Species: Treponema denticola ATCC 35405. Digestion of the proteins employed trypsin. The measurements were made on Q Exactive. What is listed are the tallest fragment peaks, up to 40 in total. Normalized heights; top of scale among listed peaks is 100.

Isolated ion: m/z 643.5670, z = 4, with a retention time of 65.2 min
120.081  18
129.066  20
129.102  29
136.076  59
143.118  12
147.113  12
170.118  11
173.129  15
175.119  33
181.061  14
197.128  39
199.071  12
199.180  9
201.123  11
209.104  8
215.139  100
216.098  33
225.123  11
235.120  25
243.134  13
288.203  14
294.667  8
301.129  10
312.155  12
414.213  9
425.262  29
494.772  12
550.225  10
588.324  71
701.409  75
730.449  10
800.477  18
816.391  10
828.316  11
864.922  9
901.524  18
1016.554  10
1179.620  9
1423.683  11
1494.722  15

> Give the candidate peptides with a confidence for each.
EISQTGLNPHAEDYDTVIYHLR - 0.99

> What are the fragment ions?
ion	m/z
a_2	215.139
y_5	701.409
y_4	588.324
immonium Y	136.076
y_1	175.119
int(SQ)	216.098
y_3	425.262
int(PH)	235.120
y_7	901.524
y_6	800.477
int(IS-28)	173.129
y_12	1494.722
y_2	288.203
b_2	243.134
b_3-18	312.155
b_2-18	225.123
int(IS)	201.123
y_11	1423.683
int(PHAED)	550.225
y_8	1016.554
y_13^2	816.391
int(YH)	301.129
y_14^2	864.922
int(IYH)	414.213
y_9	1179.620
y_4^2	294.667
int(HA)	209.104

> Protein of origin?
Uncharacterized protein (TDE_1300, Q73N56), residues 172 to 193.

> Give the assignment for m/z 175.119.
Assignment for m/z 175.119: y_1, i.e. the last residue (R), charge 1+.

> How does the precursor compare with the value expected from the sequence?
The error is -0.5 ppm, given a calculated m/z of 643.5673.